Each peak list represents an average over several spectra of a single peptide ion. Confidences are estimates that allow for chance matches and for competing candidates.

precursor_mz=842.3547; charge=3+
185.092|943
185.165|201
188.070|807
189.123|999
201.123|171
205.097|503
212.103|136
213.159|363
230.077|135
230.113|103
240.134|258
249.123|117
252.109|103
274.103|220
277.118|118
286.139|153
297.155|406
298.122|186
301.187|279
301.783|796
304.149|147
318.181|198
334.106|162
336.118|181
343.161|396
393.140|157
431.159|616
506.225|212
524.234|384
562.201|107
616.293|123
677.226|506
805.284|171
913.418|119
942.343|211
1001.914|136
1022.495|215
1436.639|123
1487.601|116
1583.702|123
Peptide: PSMDMDQHFNGINHTFEYGDGI
How sure: very strong
Modified residues: none | Chemical formula: C109H153N29O37S2 | Calculated mass: 2524.0424 Da | Cleavages seen: 11 of 21 | Protein: Serine acetyltransferase (cysE, P0A9D4) | Position in protein: 252-273 | Taxon: Escherichia coli
Marked peaks: 185.092 = b2 | 189.123 = y2 | 230.077 = int. GDG | 249.123 = int. TF | 252.109 = int. NH | 277.118 = int. FE | 286.139 = y3-H2O | 298.122 = b3-H2O | 304.149 = y3 | 334.106 = int. SMD | 336.118 = int. YGD | 343.161 = y4-H2O | 393.140 = int. YGDG | 431.159 = b4 | 506.225 = y5-H2O | 524.234 = y5 | 562.201 = b5 | 677.226 = b6 | 805.284 = b7 | 942.343 = b8 | 1436.639 = y13 | 1487.601 = b13 | 1583.702 = y14

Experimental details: Organism: Escherichia coli. Precursor fragmentation: HCD.